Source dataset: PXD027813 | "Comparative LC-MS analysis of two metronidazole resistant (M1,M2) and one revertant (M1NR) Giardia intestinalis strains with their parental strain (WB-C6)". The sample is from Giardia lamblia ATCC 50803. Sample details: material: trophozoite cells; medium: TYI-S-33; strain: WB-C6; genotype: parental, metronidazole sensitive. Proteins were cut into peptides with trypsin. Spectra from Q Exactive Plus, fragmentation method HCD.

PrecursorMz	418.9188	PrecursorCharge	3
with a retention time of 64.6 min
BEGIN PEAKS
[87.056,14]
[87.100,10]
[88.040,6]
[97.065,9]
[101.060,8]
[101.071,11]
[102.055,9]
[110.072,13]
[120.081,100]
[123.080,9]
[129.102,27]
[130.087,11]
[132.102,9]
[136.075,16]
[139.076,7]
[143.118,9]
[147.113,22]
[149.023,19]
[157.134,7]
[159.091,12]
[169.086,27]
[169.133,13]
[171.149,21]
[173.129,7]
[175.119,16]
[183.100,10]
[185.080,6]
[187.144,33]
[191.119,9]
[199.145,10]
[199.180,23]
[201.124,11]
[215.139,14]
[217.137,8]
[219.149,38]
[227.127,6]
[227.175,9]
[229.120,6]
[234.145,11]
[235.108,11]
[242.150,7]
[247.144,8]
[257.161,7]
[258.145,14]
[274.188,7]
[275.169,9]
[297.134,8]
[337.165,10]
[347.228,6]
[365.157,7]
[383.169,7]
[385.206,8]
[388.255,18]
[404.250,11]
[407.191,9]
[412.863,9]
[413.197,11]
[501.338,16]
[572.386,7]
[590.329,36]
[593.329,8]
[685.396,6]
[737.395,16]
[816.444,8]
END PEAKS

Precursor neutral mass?
1253.735 Da, i.e. (m/z − 1.00728) × 3.

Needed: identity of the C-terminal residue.
K, that is, lysine.

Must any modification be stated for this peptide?
No, there is none to report.

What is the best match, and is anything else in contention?
VVADLNAAILQK
Posterior probability: 99%

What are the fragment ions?
| m/z | ion |
|---|---|
| 147.113 | y1 |
| 275.169 | y2 |
| 388.255 | y3 |
| 501.338 | y4 |
| 572.386 | y5 |
| 199.145 | b2 |
| 385.206 | b4 |
| 129.102 | y1-18 |
| 130.087 | y1-17 |
| 257.161 | y2-18 |
| 258.145 | y2-17 |
| 737.395 | b8-17 |
| 171.149 | a2 |
| 87.056 | N immonium |
| 88.040 | D immonium |
| 101.071 | Q immonium |

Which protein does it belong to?
Giardin subunit alpha-3 (Q4VPP7, Giardia intestinalis), residues 8 to 19; it is shared, with other genes numbering 2.

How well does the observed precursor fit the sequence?
A theoretical m/z of 418.9187 puts the error at +0.2 ppm.

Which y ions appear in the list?
y1, y2, y3, y4 and y5.